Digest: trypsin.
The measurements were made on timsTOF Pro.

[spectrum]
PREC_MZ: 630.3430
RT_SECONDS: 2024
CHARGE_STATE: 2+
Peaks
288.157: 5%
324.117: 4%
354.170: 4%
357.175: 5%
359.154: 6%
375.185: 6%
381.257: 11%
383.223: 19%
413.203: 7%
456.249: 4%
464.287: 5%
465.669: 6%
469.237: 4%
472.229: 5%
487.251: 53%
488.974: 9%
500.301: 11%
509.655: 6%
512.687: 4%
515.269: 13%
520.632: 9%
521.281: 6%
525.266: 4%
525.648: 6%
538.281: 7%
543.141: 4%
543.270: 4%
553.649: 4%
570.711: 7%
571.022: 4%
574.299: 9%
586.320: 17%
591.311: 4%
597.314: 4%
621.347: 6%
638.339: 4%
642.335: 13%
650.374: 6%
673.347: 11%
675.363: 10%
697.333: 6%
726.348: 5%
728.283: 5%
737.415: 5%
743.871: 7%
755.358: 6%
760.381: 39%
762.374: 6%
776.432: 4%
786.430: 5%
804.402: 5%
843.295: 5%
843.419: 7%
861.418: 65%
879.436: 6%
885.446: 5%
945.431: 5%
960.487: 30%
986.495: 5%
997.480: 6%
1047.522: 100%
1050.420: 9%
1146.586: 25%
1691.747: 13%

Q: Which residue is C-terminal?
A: The residue is lysine (K).

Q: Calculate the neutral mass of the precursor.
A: 1258.671 Da. Working: subtract the proton mass 1.00728 from the m/z, then multiply by 2.

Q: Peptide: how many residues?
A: Peptide length = 13 residues.

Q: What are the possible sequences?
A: {"IVSVTSSVPGEGK": 0.99}

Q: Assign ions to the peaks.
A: int SVTS 375.185 | b4-H2O 381.257 | y5-H2O 469.237 | y10-NH3^2 472.229 | y5 487.251 | b5 500.301 | y11-H2O^2 515.269 | y6 586.320 | parent-H2O^2 621.347 | y7 673.347 | y8 760.381 | y9-H2O 843.419 | y9 861.418 | y10 960.487 | y11 1047.522 | y12 1146.586

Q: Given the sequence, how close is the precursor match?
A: The calculated value is m/z 630.3457, and the resulting error is -4.3 ppm.